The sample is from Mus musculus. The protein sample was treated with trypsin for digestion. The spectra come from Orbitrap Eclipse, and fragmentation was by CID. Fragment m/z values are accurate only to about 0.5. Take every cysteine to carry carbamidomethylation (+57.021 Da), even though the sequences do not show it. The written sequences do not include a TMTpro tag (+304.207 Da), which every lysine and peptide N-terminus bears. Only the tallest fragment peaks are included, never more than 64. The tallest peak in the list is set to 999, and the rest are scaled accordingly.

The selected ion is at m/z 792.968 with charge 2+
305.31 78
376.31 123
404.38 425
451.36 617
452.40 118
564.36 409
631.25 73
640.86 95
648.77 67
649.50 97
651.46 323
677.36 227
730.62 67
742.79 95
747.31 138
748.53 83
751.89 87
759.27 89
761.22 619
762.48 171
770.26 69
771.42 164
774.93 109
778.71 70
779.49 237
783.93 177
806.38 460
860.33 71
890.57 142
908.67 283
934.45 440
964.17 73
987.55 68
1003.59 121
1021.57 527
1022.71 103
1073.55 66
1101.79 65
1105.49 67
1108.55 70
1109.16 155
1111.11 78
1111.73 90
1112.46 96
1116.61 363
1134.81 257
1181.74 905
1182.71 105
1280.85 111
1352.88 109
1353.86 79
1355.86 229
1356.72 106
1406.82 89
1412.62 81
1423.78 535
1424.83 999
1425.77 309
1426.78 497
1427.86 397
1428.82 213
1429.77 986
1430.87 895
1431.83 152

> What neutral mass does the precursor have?
(m/z − 1.00728) × 2 = 1583.921 Da.

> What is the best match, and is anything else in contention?
- VCLEQSLK (99%)

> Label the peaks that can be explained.
a1 376.31 | b1 404.38 | y1 451.36 | y1 iso1 452.40 | b2 or y2 564.36 | a3 649.50 | y3 651.46 | b3 677.36 | y4-NH3 762.48 | y4 779.49 | prec-H2O++ 783.93 | b4 806.38 | y5-H2O 890.57 | y5 908.67 | b5 934.45 | b6-H2O or y6-H2O 1003.59 | y6 or b6 1021.57 | b7-H2O 1116.61 | b7 1134.81 | y7 1181.74 | y7 iso1 1182.71

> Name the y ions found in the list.
y1, y3, y4, y5 and y7.

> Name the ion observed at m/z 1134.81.
The ion b7 gives the peak at m/z 1134.81; it corresponds to the first 7 residues (VCLEQSL), charge 1+.

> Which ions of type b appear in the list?
b1, b3, b4, b5 and b7.